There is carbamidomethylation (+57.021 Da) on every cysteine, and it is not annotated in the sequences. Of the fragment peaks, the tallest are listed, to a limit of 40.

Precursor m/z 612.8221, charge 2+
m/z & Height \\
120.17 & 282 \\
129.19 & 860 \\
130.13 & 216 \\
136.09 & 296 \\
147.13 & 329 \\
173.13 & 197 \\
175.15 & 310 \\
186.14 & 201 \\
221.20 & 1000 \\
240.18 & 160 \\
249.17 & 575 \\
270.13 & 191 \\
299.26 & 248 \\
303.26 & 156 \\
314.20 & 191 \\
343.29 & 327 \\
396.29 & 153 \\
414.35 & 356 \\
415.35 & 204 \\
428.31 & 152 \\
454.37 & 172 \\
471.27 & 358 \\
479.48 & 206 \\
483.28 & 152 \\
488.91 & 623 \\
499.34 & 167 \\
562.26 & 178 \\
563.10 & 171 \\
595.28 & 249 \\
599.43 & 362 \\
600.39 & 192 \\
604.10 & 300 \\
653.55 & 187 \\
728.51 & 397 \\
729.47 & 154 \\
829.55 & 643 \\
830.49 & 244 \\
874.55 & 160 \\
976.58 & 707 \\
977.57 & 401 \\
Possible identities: {"TFFTEKQPAR": "99%"}
Modifications: none
Calculated mass: 1223.6299 Da
Share of listed intensity explained: 59%
Order not fixed by the main ion series: P8-A9
Assigned peaks: 175.15 -> y1 | 343.29 -> y3 | 471.27 -> y4 | 599.43 -> y5 | 728.51 -> y6 | 829.55 -> y7 | 976.58 -> y8 | 488.91 -> y8++ | 562.26 -> y9++ | 249.17 -> b2 | 396.29 -> b3 | 454.37 -> y4-NH3 | 221.20 -> a2 | 604.10 -> p-H2O++ | 120.17 -> immonium F | 600.39 -> y5 isotope | 729.47 -> y6 isotope | 830.49 -> y7 isotope | 977.57 -> y8 isotope

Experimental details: In terms of species, the sample is from Exaiptasia diaphana. Experimental condition: material: host tissue fraction (symbionts removed). The proteins were cleaved with trypsin. Recorded with HCD fragmentation (instrument: Orbitrap Fusion Lumos). Low-resolution MS/MS; allow 0.5 m/z on fragment masses.